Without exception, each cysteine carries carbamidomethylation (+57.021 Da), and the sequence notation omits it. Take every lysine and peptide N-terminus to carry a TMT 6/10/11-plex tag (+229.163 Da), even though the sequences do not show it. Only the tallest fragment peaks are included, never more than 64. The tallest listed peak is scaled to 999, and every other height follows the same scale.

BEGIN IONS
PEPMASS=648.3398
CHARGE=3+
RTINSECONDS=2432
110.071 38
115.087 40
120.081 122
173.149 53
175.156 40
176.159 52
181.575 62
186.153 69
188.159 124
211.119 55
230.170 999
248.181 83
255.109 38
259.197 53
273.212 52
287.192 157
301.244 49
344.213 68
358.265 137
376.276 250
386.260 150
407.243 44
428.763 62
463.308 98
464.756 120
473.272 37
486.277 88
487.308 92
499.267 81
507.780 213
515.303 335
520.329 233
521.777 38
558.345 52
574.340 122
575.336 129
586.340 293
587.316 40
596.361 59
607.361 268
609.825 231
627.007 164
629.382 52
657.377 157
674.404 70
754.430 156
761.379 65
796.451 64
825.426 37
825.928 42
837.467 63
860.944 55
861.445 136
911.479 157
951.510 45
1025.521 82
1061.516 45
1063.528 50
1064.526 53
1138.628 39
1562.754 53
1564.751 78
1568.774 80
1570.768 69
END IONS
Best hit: GVEAARDNM[+15.9949]FSGSK, probability 99%
Theoretical neutral mass: 1941.9984 Da
Mass error: -0.4 ppm
Intensity explained: 61%
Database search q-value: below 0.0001
Observed mass: 1941.998 Da
Order taken from the database: none
Fragment ions: F immonium 120.081, cleaved tag 230.170, a1+ 259.197, b1+ 287.192, a2+ 358.265, y1+ 376.276, b2+ 386.260, b6++ 407.243, y2+ 463.308, b7++ 464.756, a3+ 487.308, b3+ 515.303, y3+ 520.329, b8++ 521.777, a4+ 558.345, b4+ 586.340, y4+ 607.361, precursor-CH4SO+++ 627.007, a5+ 629.382, b5+ 657.377, y5+ 754.430, b6-NH3+ 796.451, y6-CH4SO+ 837.467, b7-NH3+ 911.479, y7-CH4SO+ 951.510, b8-NH3+ 1025.521

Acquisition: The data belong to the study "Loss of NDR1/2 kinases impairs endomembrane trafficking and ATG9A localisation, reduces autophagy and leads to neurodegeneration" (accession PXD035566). The sample was prepared from Mus musculus. Sample conditions: strain: C57BL/6J background; material: hippocampus; time: postnatal day 20; extract: total proteome (phospho-enrichment flow-through), high-pH reversed-phase fraction; tmt mix: 5 control and 5 Ndr1/2 double knockout hippocampi; fraction: high-pH fraction 4. Protein cleavage by trypsin. MS instrument: Orbitrap Eclipse | fragmentation: HCD.